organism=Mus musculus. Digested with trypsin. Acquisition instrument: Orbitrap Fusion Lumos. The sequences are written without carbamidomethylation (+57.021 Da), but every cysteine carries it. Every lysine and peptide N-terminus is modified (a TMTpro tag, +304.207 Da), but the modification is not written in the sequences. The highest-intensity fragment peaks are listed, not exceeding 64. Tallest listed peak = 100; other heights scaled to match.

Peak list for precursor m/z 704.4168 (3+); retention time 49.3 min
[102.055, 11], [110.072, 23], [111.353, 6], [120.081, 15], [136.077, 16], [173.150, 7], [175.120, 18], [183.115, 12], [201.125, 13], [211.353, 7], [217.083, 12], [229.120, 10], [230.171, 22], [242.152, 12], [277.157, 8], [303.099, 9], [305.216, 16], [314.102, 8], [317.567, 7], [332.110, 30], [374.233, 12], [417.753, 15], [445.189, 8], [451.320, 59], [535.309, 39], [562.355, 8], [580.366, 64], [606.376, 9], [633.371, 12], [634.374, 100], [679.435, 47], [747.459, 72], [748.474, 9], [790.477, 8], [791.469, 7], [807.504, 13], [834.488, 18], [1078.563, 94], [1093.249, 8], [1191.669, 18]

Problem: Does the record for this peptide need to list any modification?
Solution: No.

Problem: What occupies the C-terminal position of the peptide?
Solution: It is lysine (K).

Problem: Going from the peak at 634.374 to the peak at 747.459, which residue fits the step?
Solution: That is a gap of 113.085, so it matches leucine or isoleucine (L/I) (residue mass 113.084).

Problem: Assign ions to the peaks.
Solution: 451.320 y1 +K, 580.366 y2 +E, 679.435 y3 +V, 807.504 y4 +Q, 535.309 b2 +TE, 634.374 b3 +V, 747.459 b4 +L, 834.488 b5 +S, 1078.563 b7 +ED, 562.355 y2-H2O, 790.477 y4-NH3, 606.376 a3, 183.115 LS-H2O internal, 201.125 LS internal, 217.083 SE internal, 229.120 EV internal, 242.152 LQ internal, 314.102 SED-H2O internal, 332.110 SED internal, 102.055 imm E, 305.216 whole tag

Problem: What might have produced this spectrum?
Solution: TEVLSEDLLQVEK
Estimated probability: 0.90

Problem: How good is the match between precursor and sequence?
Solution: The m/z should be 704.4079 in theory, so the error is +12.6 ppm.

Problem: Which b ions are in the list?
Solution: b2, b3, b4, b5 and b7.

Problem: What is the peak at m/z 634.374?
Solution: m/z 634.374 is due to b3, that is, the first 3 residues (TEV), charge 1+.